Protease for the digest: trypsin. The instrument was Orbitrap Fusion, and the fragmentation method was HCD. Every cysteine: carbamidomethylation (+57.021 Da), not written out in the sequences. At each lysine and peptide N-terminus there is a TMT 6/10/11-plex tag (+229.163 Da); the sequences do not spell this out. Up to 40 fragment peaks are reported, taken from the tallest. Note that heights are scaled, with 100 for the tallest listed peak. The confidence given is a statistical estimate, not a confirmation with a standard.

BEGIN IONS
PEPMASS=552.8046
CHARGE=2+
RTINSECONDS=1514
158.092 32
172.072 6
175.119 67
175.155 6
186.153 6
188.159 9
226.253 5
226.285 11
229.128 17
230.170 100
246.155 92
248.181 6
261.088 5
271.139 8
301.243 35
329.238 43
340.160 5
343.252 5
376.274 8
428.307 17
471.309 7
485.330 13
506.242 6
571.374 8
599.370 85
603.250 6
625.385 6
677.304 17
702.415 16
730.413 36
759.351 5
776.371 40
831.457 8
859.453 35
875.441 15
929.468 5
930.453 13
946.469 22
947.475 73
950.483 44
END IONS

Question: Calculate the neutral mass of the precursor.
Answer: 1103.595 Da; that is (m/z − 1.00728) times 2.

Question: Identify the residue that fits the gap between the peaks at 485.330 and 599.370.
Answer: The interval measures 114.040 and matches asparagine (N), residue mass 114.043.

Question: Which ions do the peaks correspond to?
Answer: 175.119 = y(1)+; 246.155 = y(2)+; 506.242 = y(4)+; 677.304 = y(6)+; 776.371 = y(7)+; 329.238 = b(1)+; 428.307 = b(2)+; 485.330 = b(3)+; 599.370 = b(4)+; 730.413 = b(5)+; 859.453 = b(6)+; 158.092 = y(1)-NH3+; 229.128 = y(2)-NH3+; 603.250 = y(5)-NH3+; 759.351 = y(7)-NH3+; 301.243 = a(1)+; 571.374 = a(4)+; 702.415 = a(5)+; 831.457 = a(6)+; 172.072 = internal-GN; 261.088 = internal-ME; 271.139 = internal-VGN; 230.170 = whole tag

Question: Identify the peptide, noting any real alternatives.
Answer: VVGNMEAR (99%)

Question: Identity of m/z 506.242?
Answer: m/z 506.242 is identified as y(4)+, representing the last 4 residues (MEAR), charge 1+.

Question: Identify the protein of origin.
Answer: E3 ubiquitin-protein ligase AMFR (AMFR, Q9UKV5), residues 318 to 325.